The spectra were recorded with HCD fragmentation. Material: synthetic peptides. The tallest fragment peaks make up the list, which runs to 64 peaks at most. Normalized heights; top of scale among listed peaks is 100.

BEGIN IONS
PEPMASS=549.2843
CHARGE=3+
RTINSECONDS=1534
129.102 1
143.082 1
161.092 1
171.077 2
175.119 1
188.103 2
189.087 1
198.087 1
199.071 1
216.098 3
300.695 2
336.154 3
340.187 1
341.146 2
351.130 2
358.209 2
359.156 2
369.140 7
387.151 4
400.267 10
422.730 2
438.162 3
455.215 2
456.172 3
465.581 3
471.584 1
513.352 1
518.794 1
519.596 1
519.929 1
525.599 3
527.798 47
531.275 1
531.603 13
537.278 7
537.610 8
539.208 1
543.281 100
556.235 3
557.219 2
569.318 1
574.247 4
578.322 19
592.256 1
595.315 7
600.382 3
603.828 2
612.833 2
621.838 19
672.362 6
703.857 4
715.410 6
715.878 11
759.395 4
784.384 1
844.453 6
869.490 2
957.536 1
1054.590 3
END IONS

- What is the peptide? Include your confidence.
  QSSTSTPLEDSIPKR (0.99)

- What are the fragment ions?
  m/z 175.119: y1
m/z 400.267: y3
m/z 513.352: y4
m/z 600.382: y5
m/z 300.695: y5^2+
m/z 715.410: y6
m/z 358.209: y6^2+
m/z 844.453: y7
m/z 422.730: y7^2+
m/z 957.536: y8
m/z 1054.590: y9
m/z 527.798: y9^2+
m/z 578.322: y10^2+
m/z 621.838: y11^2+
m/z 672.362: y12^2+
m/z 715.878: y13^2+
m/z 759.395: y14^2+
m/z 216.098: b2
m/z 592.256: b6
m/z 518.794: y9-18^2+
m/z 569.318: y10-18^2+
m/z 612.833: y11-18^2+
m/z 198.087: b2-18
m/z 199.071: b2-17
m/z 387.151: b4-17
m/z 574.247: b6-18
m/z 784.384: b8-18
m/z 188.103: a2
m/z 543.281: parent-18^3+
m/z 161.092: internal ST-28
m/z 171.077: internal ST-18
m/z 189.087: internal ST
m/z 340.187: internal PLE
m/z 455.215: internal PLED

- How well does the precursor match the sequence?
  Using the theoretical m/z of 549.2846, one obtains an error of -0.5 ppm.

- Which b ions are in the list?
  b2 and b6.